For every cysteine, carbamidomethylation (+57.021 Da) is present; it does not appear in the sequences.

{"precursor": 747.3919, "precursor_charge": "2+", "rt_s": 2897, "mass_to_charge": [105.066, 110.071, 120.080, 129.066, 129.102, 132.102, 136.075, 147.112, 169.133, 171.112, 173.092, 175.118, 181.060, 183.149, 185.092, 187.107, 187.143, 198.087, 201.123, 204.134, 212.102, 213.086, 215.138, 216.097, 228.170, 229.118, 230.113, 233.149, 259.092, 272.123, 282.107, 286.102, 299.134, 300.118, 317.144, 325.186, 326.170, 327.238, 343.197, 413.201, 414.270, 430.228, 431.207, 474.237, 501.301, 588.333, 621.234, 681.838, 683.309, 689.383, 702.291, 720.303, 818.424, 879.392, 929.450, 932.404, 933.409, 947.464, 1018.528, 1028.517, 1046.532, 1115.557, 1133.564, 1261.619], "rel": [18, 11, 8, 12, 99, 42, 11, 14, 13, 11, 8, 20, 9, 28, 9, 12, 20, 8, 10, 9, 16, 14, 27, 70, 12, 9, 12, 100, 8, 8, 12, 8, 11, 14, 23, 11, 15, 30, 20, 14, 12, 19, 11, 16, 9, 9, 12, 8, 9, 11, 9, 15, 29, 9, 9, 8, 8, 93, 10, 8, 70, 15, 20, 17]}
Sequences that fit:
1. KVVSSSTEEVSQTL (prob. 0.99)
Mods: none
Mass error: +4.8 ppm
Share of listed intensity explained: 61%
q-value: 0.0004
Protein's organism: Sparus aurata
Explained peaks:
132.102	y1
187.107	VS internal
198.087	SQ-H2O internal
201.123	EV-CO internal
212.102	QT-H2O internal
215.138	y2-H2O
216.097	SQ internal
228.170	b2
229.118	EV internal
230.113	QT internal
233.149	y2
259.092	EE internal
299.134	SQT-H2O internal
317.144	SQT internal
327.238	b3
343.197	y3-H2O
414.270	b4
430.228	y4-H2O
474.237	b9²⁺
501.301	b5
588.333	b6
681.838	b13²⁺
689.383	b7
818.424	b8
929.450	b9-H2O
947.464	b9
1028.517	b10-H2O
1046.532	b10
1115.557	b11-H2O
1133.564	b11
1261.619	b12

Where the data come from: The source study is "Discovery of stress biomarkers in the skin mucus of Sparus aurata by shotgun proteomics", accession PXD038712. The sample analysed here came from Sparus aurata. Enzyme used for proteolysis: trypsin. The instrument was Q Exactive.